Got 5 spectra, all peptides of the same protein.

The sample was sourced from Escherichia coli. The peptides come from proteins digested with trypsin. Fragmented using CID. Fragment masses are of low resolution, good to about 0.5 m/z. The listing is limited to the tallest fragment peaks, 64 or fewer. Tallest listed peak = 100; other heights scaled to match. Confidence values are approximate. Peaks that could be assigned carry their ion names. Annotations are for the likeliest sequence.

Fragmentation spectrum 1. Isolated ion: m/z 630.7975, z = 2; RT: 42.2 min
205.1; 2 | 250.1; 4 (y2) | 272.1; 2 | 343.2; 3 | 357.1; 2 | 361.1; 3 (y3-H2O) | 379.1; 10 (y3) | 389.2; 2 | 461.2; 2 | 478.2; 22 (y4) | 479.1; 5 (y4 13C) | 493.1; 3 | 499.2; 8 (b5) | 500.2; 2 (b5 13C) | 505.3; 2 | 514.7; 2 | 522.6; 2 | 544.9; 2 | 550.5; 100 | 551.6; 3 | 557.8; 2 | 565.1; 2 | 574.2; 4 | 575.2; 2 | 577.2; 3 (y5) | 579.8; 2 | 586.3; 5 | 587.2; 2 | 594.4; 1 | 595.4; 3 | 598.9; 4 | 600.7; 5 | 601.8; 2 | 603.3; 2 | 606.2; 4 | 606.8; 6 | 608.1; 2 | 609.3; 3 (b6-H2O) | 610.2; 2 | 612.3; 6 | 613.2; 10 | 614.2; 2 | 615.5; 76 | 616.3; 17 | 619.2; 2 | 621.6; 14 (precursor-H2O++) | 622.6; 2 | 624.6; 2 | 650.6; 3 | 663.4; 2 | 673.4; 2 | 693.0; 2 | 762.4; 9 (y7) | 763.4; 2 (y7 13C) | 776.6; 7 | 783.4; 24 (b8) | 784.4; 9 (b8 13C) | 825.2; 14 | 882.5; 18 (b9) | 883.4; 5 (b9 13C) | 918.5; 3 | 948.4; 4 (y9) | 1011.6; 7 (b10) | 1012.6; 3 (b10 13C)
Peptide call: ALQGEQGVVEC(+57.02)A, 99%

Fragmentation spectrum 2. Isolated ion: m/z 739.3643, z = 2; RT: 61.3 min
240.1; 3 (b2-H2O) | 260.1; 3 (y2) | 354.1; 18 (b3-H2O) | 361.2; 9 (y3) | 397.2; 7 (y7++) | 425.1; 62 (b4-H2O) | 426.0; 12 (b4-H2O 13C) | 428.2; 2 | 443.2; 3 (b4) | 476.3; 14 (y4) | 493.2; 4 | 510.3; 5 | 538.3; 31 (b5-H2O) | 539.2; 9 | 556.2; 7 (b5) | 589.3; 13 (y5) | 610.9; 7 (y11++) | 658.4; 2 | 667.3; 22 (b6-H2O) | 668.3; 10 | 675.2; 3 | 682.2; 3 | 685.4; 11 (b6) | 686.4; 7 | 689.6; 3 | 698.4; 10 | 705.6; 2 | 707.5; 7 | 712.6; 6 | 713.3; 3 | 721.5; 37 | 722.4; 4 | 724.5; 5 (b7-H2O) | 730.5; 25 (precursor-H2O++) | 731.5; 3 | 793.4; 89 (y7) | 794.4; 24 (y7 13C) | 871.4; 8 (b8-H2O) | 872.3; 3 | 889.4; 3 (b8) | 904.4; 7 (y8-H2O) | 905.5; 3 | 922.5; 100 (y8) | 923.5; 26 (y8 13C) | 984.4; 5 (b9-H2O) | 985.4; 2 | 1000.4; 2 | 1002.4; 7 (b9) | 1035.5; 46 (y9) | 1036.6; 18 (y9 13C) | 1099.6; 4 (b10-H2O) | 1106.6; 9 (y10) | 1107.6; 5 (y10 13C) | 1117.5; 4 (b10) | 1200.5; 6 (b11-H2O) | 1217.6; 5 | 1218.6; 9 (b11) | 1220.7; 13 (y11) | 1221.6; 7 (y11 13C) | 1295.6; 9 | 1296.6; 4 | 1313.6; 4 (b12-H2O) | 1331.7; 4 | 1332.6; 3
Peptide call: EQNALEGM(+15.99)LDTLK, 99%

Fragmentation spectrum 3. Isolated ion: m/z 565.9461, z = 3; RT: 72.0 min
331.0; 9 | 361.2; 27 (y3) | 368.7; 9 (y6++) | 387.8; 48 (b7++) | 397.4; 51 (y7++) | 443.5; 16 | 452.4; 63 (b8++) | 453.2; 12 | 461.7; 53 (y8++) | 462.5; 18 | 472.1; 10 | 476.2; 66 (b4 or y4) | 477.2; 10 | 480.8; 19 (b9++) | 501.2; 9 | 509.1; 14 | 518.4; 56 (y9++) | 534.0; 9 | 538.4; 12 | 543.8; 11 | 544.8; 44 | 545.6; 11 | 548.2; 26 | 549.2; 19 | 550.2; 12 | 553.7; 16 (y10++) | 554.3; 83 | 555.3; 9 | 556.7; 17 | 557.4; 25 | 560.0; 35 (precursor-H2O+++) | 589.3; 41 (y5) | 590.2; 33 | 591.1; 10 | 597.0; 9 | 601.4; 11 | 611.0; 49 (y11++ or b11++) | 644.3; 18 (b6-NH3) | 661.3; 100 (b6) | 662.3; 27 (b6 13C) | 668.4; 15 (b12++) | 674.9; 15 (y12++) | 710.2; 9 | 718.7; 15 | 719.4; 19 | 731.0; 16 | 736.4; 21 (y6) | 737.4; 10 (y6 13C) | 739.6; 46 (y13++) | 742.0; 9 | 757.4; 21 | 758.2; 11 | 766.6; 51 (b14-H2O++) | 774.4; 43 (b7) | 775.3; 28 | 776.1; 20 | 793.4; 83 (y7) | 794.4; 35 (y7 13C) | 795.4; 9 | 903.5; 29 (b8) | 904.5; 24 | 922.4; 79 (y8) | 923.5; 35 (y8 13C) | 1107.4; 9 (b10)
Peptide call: AFEQNALEGM(+15.99)LDTLK, 99%

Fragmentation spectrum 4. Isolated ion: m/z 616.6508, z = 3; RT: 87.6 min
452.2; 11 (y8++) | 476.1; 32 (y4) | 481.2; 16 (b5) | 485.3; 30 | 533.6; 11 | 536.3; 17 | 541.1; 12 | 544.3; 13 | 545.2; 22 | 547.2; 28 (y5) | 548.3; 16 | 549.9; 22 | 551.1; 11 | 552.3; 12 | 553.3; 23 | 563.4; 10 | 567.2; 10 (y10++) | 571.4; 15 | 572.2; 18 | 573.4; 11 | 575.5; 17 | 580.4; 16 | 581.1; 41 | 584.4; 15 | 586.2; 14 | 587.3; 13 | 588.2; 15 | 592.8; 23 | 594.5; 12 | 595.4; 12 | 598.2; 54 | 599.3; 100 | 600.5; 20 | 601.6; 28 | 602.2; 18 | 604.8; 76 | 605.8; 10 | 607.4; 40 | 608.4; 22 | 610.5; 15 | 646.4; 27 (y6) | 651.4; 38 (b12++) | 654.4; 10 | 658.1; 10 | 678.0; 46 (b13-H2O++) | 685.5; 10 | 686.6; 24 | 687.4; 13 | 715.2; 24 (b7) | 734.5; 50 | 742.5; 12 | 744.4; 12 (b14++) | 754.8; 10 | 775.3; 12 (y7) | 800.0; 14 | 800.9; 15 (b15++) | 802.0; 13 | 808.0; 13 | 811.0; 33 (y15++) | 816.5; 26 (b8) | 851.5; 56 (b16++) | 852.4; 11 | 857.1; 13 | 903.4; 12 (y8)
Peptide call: QVPGVSFTEQEVADLTK, 99%

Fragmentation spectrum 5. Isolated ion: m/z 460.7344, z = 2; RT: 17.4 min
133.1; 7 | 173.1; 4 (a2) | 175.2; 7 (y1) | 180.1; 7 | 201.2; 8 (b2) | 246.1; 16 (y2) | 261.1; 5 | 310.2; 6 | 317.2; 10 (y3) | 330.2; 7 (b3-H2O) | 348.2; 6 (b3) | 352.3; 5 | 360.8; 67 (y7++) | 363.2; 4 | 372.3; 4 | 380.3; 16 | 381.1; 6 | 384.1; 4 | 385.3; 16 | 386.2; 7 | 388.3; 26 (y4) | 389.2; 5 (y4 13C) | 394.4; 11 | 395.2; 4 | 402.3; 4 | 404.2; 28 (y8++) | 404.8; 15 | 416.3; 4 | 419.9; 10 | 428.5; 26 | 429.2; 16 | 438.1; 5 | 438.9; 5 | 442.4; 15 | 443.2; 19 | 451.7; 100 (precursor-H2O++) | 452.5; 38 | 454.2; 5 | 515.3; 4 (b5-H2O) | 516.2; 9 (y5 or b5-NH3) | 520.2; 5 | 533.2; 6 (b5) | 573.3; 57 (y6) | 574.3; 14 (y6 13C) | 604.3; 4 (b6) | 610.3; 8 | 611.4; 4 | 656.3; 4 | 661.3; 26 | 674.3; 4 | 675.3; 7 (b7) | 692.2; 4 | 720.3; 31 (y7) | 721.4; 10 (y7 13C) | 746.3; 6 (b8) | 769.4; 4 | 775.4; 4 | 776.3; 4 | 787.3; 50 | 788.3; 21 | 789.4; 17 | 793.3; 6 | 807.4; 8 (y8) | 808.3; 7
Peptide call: LSM(+15.99)GQAAAR, 99%

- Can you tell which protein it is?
  Malate dehydrogenase (mdh, P61891).

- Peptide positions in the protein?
  QVPGVSFTEQEVADLTK (188-204), LSMGQAAAR (225-233), ALQGEQGVVECA (241-252), AFEQNALEGMLDTLK (286-300), EQNALEGMLDTLK (288-300).

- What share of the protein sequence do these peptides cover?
  Residue count: 53 covered of 312 total (17%).